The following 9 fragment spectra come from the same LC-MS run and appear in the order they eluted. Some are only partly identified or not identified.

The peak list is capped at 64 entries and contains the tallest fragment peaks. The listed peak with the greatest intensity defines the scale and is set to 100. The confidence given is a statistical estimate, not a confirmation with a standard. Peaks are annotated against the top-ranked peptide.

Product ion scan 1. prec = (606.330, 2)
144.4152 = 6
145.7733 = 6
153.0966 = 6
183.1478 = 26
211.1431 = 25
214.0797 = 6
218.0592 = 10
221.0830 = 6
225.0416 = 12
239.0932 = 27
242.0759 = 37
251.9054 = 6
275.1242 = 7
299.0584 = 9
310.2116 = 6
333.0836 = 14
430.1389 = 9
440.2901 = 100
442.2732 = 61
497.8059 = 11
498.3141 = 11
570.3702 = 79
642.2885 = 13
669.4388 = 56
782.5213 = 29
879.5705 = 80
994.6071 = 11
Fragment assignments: 442.2732 -> y4; 570.3702 -> y5 +K; 669.4388 -> y6 +V; 782.5213 -> y7 +L; 879.5705 -> y8 +P; 440.2901 -> y8^2; 994.6071 -> y9 +D; 497.8059 -> y9^2; 218.0592 -> b2 +GC(+57.02); 333.0836 -> b3 +D; 430.1389 -> b4 +P; 642.2885 -> b6 +LV; 183.1478 -> int PL-CO; 211.1431 -> int PL; 310.2116 -> int PLV
Sequence: GC(+57.02)DPLVKPVGR(+14.02)
Probability: 0.75
Close rivals: GC(+57.02)DPLVK(+14.02)PVGR, probability 0.10
The peaks do not settle the modification site.
Protein's organism: Mus musculus
Neutral mass: 1210.645 Da

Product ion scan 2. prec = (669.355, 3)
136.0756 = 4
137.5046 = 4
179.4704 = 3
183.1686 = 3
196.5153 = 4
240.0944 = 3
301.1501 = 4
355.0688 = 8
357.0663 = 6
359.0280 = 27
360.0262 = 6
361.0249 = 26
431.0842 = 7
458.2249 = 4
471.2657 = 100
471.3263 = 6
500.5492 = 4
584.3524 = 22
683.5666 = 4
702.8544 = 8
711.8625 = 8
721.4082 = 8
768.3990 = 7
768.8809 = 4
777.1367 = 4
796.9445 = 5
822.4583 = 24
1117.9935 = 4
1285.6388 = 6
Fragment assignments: 471.2657 -> y5; 584.3524 -> y6 +I; 721.4082 -> y7 +H; 822.4583 -> y8 +T; 301.1501 -> b3 +KGN(+0.98); 1285.6388 -> b12; 711.8625 -> b13^2 +H; 768.3990 -> b14^2 +I; 702.8544 -> b13-H2O^2; 136.0756 -> Imm-Y
Sequence: KGN(+0.98)NHLGYSLVTHIPAGAR
Probability: 0.65
Close rivals: KGNN(+0.98)HLGYSLVTHIPAGAR, probability 0.15
The peaks do not settle the modification site.
Protein's organism: Mus musculus
Neutral mass: 2005.043 Da

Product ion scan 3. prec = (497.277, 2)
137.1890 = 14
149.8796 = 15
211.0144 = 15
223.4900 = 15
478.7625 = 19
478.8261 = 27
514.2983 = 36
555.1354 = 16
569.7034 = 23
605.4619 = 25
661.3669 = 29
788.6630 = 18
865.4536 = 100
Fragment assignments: 514.2983 -> y4; 661.3669 -> y5 +F; 865.4536 -> y7 +FG
Sequence: KFGFELPR
Probability: 0.80
Close rivals: none found
Neutral mass: 992.539 Da

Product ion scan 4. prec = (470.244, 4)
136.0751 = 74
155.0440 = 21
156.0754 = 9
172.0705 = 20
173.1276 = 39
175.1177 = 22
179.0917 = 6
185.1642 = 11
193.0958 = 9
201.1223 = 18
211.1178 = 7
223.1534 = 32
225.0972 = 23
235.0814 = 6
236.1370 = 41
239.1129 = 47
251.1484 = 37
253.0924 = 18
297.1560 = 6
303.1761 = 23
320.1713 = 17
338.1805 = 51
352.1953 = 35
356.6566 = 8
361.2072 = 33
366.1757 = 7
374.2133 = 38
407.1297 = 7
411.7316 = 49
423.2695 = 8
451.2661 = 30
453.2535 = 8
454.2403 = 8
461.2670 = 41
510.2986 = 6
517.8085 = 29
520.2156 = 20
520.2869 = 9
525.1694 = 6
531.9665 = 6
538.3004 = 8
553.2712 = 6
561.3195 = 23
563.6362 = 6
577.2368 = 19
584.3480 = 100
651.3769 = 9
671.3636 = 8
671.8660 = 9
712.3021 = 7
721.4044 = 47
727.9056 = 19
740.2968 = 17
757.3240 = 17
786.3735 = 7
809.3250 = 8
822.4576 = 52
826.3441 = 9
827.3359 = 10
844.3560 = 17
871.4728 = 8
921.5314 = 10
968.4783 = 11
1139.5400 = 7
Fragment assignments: 175.1177 -> y1 +R; 303.1761 -> y3 +GA; 374.2133 -> y4 +A; 236.1370 -> y5^2 +P; 584.3480 -> y6 +I; 721.4044 -> y7 +H; 361.2072 -> y7^2; 822.4576 -> y8 +T; 411.7316 -> y8^2; 921.5314 -> y9 +V; 461.2670 -> y9^2; 517.8085 -> y10^2 +L; 561.3195 -> y11^2 +S; 671.3636 -> y13^2 +GY; 727.9056 -> y14^2 +L; 172.0705 -> b2 +GN; 757.3240 -> b7; 844.3560 -> b8 +S; 454.2403 -> y5-NH3; 155.0440 -> b2-NH3; 407.1297 -> b4-NH3; 520.2156 -> b5-NH3; 577.2368 -> b6-NH3; 740.2968 -> b7-NH3; 826.3441 -> b8-H2O; 827.3359 -> b8-NH3; 1139.5400 -> b11-H2O; 173.1276 -> int SL-CO; 201.1223 -> int SL; 211.1178 -> int TH-CO; 223.1534 -> int HL-CO; 225.0972 -> int N(+0.98)H-CO; 239.1129 -> int TH; 251.1484 -> int HL; 253.0924 -> int N(+0.98)H; 297.1560 -> int PAGA; 320.1713 -> int VTH-H2O; 338.1805 -> int VTH; 352.1953 -> int THI; 366.1757 -> int N(+0.98)HL; 451.2661 -> int LVTH; 136.0751 -> Imm-Y; 671.8660 -> y13^2 13C
Sequence: GNN(+0.98)HLGYSLVTHIPAGAR
Probability: 0.80
Close rivals: GN(+0.98)NHLGYSLVTHIPAGAR, probability 0.15
The peaks do not settle the modification site.
Protein's organism: Mus musculus
Neutral mass: 1876.947 Da

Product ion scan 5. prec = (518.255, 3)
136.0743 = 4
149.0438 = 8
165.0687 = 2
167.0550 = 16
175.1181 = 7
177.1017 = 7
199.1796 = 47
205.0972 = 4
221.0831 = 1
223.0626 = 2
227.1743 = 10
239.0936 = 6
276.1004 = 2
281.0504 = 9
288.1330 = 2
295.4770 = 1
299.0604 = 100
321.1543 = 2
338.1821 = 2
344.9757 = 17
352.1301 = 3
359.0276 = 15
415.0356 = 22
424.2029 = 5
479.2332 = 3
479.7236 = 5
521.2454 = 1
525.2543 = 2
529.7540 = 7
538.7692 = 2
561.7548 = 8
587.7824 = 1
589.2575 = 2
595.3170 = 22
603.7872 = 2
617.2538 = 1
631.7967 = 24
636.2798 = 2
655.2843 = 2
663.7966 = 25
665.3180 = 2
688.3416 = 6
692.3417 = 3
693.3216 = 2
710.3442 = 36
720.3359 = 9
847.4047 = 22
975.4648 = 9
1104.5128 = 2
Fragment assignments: 175.1181 -> y1 +R; 338.1821 -> y2 +Y; 595.3170 -> y5 +GSL; 710.3442 -> y6 +N(+0.98); 847.4047 -> y7 +H; 424.2029 -> y7^2; 975.4648 -> y8 +Q; 561.7548 -> y9^2 +M(+15.99); 663.7966 -> y11^2 +GF; 720.3359 -> y12^2 +L; 227.1743 -> b2 +LL; 479.7236 -> b8^2; 321.1543 -> y2-NH3; 692.3417 -> y6-H2O; 693.3216 -> y6-NH3; 479.2332 -> y8-H2O^2; 529.7540 -> y9-CH4SO^2; 631.7967 -> y11-CH4SO^2; 655.2843 -> y11-NH3^2; 688.3416 -> b6-H2O; 199.1796 -> a2; 177.1017 -> int GF-CO; 205.0972 -> int GF; 276.1004 -> int M(+15.99)Q; 352.1301 -> int GFM(+15.99); 136.0743 -> Imm-Y
Sequence: LLGFM(+15.99)QHN(+0.98)GSLYR
Probability: 0.99
Close rivals: none found
Mods: oxidation on M5 and deamidation on N8
Protein's organism: Mus musculus
Neutral mass: 1551.743 Da

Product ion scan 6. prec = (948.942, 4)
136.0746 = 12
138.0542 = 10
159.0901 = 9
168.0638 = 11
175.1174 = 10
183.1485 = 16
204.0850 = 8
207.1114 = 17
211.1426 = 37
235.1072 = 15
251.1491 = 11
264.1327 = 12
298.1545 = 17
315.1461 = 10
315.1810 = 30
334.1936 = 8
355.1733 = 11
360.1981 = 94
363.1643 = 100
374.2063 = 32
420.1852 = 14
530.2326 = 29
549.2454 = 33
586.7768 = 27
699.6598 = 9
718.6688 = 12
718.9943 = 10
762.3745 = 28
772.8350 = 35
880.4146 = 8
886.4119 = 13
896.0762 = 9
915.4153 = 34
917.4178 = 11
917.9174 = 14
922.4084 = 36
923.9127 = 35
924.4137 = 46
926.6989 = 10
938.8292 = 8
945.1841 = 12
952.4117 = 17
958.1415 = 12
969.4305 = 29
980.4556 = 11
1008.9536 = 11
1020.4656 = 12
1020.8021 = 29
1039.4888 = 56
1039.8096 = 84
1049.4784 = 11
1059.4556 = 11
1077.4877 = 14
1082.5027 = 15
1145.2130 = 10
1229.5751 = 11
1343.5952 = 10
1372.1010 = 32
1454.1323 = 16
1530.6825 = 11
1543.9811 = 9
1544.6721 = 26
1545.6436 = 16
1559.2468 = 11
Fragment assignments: 175.1174 -> y1 +R; 360.1981 -> y3 +GQ; 762.3745 -> y7; 922.4084 -> y8 +C(+57.02); 1059.4556 -> y9 +H; 530.2326 -> y9^2; 586.7768 -> y10^2 +L; 1544.6721 -> y13 +PC(+57.02)D; 772.8350 -> y13^2; 923.9127 -> y16^2 +SSK; 980.4556 -> y17^2 +I; 1077.4877 -> y18^2 +H(+57.02); 718.6688 -> y18^3; 1372.1010 -> y23^2; 969.4305 -> y24^3 +Y; 1039.4888 -> y26^3 +PL; 235.1072 -> b2 +AY; 363.1643 -> b3 +Q; 549.2454 -> b4 +W; 917.4178 -> b14^2; 1145.2130 -> b28^3; 915.4153 -> y16-NH3^2; 207.1114 -> a2; 183.1485 -> int PL-CO; 211.1426 -> int PL; 251.1491 -> int LH; 315.1461 -> int QW; 315.1810 -> int WK; 374.2063 -> int PLY; 136.0746 -> Imm-Y; 159.0901 -> Imm-W; 917.9174 -> b14^2 13C; 924.4137 -> y16^2 13C
Sequence: AYQWKPLYPDDYVH(+57.02)ISSKPC(+57.02)DLHC(+57.02)STVDGQR
Probability: 0.55
Close rivals: AYQWK(+57.02)PLYPDDYVHISSKPC(+57.02)DLHC(+57.02)STVDGQR, probability 0.10
The peaks do not settle the modification site.
Neutral mass: 3791.739 Da

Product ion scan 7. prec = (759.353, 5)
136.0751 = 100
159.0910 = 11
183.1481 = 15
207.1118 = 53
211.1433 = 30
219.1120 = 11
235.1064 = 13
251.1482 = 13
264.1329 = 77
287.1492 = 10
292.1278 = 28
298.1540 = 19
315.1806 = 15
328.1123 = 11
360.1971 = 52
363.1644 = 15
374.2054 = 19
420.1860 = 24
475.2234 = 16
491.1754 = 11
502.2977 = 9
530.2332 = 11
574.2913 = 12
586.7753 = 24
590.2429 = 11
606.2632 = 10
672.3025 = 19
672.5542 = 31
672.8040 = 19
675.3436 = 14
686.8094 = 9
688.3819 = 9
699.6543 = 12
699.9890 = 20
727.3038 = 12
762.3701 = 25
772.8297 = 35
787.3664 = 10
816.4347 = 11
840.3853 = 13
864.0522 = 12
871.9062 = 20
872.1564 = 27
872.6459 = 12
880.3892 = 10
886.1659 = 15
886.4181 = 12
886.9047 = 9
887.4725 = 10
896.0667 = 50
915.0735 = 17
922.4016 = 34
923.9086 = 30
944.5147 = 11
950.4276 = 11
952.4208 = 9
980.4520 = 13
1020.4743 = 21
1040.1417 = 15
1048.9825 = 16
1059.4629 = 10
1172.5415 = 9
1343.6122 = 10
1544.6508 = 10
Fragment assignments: 360.1971 -> y3 +GQR; 475.2234 -> y4 +D; 574.2913 -> y5 +V; 675.3436 -> y6 +T; 762.3701 -> y7 +S; 922.4016 -> y8 +C(+57.02); 1059.4629 -> y9 +H; 530.2332 -> y9^2; 1172.5415 -> y10 +L; 586.7753 -> y10^2; 1544.6508 -> y13 +PC(+57.02)D; 772.8297 -> y13^2; 880.3892 -> y15^2 +SK; 923.9086 -> y16^2 +S; 980.4520 -> y17^2 +I; 1048.9825 -> y18^2 +H; 699.6543 -> y18^3; 896.0667 -> y23^3; 950.4276 -> y24^3 +Y; 1020.4743 -> y26^3 +PL; 292.1278 -> b2 +(+57.02)-AY; 420.1860 -> b3 +Q; 606.2632 -> b4 +W; 1040.1417 -> b25^3; 840.3853 -> b13-NH3^2; 264.1329 -> a2; 183.1481 -> int PL-CO; 211.1433 -> int PL; 251.1482 -> int HI; 315.1806 -> int WK; 328.1123 -> int PDD; 374.2054 -> int PLY; 491.1754 -> int YPDD; 502.2977 -> int KPLY; 590.2429 -> int PDDYV; 727.3038 -> int PDDYVH; 136.0751 -> Imm-Y; 159.0910 -> Imm-W; 699.9890 -> y18^3 13C
Sequence: (+57.02)-AYQWKPLYPDDYVHISSKPC(+57.02)DLHC(+57.02)STVDGQR
Probability: 0.65
Close rivals: none found
Neutral mass: 3791.729 Da

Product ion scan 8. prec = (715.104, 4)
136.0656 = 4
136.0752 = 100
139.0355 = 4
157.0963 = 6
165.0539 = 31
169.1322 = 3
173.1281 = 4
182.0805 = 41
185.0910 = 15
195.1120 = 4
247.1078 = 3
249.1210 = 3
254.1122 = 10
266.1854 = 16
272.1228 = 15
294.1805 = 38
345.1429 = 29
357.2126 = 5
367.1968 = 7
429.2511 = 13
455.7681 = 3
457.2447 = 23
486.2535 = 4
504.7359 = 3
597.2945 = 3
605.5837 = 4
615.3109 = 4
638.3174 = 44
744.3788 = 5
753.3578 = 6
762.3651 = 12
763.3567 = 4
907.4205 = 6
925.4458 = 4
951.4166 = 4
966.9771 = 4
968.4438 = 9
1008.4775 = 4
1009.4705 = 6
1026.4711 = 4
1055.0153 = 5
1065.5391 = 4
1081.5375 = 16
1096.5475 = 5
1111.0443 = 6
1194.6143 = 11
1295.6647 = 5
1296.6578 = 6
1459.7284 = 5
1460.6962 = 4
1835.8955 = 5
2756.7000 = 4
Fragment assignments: 182.0805 -> y1 +Y; 345.1429 -> y2 +Y; 638.3174 -> y5 +PPV; 185.0910 -> b2 +SP; 272.1228 -> b3 +S; 486.2535 -> b5 +IT; 762.3651 -> b7 +FE; 1026.4711 -> b9 +YT; 254.1122 -> b3-H2O; 367.1968 -> b4-H2O; 615.3109 -> b6-H2O; 907.4205 -> b8-H2O; 157.0963 -> a2; 195.1120 -> int PP; 249.1210 -> int TF; 294.1805 -> int PPV; 457.2447 -> int PPVY; 753.3578 -> int PHMHHL; 136.0752 -> Imm-Y
Sequence: SPSITFEYTLLQSPHMHHLPPVYY
Probability: 0.90
Close rivals: none found
Mods: none
Protein's organism: Mus musculus
Neutral mass: 2856.387 Da

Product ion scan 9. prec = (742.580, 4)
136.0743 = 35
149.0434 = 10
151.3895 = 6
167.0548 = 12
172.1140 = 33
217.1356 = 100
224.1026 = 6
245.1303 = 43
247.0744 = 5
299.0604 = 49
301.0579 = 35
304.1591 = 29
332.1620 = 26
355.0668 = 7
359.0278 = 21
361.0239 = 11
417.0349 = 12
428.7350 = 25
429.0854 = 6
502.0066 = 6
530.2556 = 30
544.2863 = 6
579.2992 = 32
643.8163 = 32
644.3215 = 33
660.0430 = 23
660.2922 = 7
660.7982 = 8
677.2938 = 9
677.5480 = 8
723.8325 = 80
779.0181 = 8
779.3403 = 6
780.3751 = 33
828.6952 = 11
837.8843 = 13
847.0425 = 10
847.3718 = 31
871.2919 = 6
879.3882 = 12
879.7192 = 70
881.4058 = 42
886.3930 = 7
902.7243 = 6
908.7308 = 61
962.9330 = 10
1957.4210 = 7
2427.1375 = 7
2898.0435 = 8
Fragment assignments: 304.1591 -> y2 +ER; 530.2556 -> y4 +PE; 428.7350 -> y7^2 +AVR; 579.2992 -> y10^2 +ATE; 643.8163 -> y11^2 +E; 723.8325 -> y12^2 +C(+57.02); 780.3751 -> y13^2 +L; 837.8843 -> y14^2 +D; 881.4058 -> y15^2 +S; 962.9330 -> y16^2 +Y; 779.0181 -> y20^3; 847.0425 -> y22^3 +GF; 879.3882 -> y23^3 +P; 245.1303 -> b2 +ML; 332.1620 -> b3 +S; 217.1356 -> a2; 136.0743 -> Imm-Y; 644.3215 -> y11^2 13C
Sequence: MLSPGFDSSVYSDLC(+57.02)EATEAVRPEER and a sodium ion in place of a proton (+21.982 Da), position not fixed by the fragments
Probability: 0.90
Close rivals: none found
Protein's organism: Mus musculus
Neutral mass: 2966.291 Da

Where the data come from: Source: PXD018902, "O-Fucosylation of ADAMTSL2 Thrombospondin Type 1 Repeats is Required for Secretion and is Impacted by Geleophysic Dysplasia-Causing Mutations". Sample: Mus musculus. Recorded for this sample: strain: HEK293T (expression host); material: purified recombinant ADAMTSL2-Myc-6xHis protein. The digesting enzyme was trypsin. Acquired on Q Exactive with HCD.